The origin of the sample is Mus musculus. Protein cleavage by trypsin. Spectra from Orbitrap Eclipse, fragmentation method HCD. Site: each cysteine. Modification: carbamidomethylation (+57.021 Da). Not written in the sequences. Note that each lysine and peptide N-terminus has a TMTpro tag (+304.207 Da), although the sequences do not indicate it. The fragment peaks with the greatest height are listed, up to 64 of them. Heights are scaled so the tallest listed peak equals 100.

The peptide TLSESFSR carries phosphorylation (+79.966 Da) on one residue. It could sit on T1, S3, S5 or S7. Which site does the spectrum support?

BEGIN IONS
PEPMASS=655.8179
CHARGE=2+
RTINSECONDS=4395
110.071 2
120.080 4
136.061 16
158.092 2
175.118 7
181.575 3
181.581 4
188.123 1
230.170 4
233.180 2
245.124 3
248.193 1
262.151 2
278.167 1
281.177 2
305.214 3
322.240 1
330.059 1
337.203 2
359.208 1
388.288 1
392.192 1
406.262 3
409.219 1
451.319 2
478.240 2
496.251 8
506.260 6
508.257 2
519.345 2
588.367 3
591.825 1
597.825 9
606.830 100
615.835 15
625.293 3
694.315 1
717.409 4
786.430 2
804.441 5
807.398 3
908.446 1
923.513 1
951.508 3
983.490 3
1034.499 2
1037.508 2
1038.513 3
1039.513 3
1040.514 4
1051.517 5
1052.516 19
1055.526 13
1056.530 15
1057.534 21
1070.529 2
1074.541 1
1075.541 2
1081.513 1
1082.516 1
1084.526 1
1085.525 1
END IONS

What is seen for b1 at 406.262 and b2 at 519.345 fits S3 and does not fit T1. y4 at 496.251 and y5 at 625.293 can be matched with the modification on S3, but not with it on S5. Checked against y2 at 262.151, y4 at 496.251 and y5 at 625.293: S3 fits, no fit for S7. S3 carries the modification: TLS[+79.9663]ESFSR.

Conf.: 0.99
What each peak is: 606.830 -> parent-H3PO4++; 496.251 -> y4; 175.118 -> y1; 804.441 -> b5-H3PO4; 120.080 -> Imm-F; 717.409 -> b4-H3PO4; 305.214 -> cleaved tag; 406.262 -> b1; 245.124 -> y2-NH3; 807.398 -> y7-H3PO4; 625.293 -> y5; 951.508 -> b6-H3PO4; 588.367 -> b3-H3PO4; 158.092 -> y1-NH3; 519.345 -> b2; 262.151 -> y2; 478.240 -> y4-H2O; 409.219 -> y3; 392.192 -> y3-NH3; 694.315 -> y6-H3PO4